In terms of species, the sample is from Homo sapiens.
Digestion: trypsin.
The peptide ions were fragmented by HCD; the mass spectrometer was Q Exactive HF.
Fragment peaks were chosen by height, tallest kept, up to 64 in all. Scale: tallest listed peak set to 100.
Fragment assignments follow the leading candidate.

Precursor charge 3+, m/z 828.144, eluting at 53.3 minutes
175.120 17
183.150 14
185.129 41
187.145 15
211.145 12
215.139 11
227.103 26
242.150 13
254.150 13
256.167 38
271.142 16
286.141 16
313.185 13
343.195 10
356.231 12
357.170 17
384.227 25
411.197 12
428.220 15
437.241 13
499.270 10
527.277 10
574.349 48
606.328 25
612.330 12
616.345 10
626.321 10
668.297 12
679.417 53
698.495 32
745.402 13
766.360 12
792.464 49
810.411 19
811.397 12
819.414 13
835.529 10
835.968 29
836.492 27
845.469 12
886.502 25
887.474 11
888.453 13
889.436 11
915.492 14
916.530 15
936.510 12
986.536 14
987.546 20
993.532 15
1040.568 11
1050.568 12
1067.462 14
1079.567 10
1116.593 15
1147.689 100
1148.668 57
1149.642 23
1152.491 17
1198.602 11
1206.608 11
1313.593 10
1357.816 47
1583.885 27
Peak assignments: no ion series assigned
Interpretation: none found